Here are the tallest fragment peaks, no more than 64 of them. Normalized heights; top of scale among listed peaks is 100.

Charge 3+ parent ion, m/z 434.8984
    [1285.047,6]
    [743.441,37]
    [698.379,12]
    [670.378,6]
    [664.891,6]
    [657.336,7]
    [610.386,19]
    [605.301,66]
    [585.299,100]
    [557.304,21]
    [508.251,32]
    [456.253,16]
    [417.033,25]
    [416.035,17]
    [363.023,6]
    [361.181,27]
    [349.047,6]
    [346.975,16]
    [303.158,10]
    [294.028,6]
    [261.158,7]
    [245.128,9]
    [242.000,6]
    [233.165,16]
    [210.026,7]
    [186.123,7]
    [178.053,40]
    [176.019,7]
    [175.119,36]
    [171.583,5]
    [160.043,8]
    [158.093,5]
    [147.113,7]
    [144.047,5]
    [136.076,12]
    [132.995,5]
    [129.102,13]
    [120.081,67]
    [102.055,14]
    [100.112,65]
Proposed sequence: RVEAELPFADR (confident, 99%)
Molecular formula: C57H91N17O18
Precursor mass error: +0.4 ppm
Intensity explained: 53%
Backbone bonds with an ion: 6 of 10
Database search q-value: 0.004
Residues whose order the peaks leave open: R1-A4, A9-D10
Ion assignments:
585.30: b5
120.08: b2-17^2+
605.30: y5
175.12: y1
508.25: y4
361.18: y3
557.30: a5
456.25: b4
102.06: immonium E
698.38: b6
303.16: y5^2+
245.13: int PF
158.09: y1-17

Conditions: The peptides come from proteins digested with trypsin. Instrument for these spectra: Orbitrap Fusion. The peak lists were processed by MaxQuant, which moves fragments of known charge to their 1+ m/z.